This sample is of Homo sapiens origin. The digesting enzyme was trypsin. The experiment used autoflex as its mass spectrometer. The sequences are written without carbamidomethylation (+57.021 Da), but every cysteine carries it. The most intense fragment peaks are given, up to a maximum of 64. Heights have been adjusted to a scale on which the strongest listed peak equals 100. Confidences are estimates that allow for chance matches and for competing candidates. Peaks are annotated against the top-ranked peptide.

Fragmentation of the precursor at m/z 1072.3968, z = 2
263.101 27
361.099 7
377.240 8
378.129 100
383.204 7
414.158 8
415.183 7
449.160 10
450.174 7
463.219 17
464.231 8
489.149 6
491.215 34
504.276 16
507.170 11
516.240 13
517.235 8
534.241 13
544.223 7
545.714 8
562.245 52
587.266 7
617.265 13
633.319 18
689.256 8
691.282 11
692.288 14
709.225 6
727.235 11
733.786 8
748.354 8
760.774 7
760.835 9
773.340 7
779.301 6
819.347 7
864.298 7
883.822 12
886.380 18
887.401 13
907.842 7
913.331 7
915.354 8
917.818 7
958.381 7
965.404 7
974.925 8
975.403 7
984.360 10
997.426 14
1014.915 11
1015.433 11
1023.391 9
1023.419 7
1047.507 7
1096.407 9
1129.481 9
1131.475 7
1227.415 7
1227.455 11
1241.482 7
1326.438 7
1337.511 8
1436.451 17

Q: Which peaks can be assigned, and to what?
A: b2 at 263.101 | b3 at 378.129 | a4 at 463.219 | b4 at 491.215 | y4 at 504.276 | b5 at 562.245 | y5 at 633.319 | b6 at 691.282 | y11++ at 727.235 | y6 at 748.354 | b7 at 819.347 | y14++ at 883.822 | y7 at 915.354 | y8-H3PO4 at 984.360 | precursor-H3PO4++ at 1023.391 | b10-H3PO4 at 1131.475 | y10-H3PO4 at 1227.455 | y11-NH3 at 1436.451

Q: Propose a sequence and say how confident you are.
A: DFDIAEQNES(+79.97)S(+79.97)DEESLR, near certain

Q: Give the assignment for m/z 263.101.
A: The signal at m/z 263.101 is annotated b2: the first 2 residues (DF), charge 1+.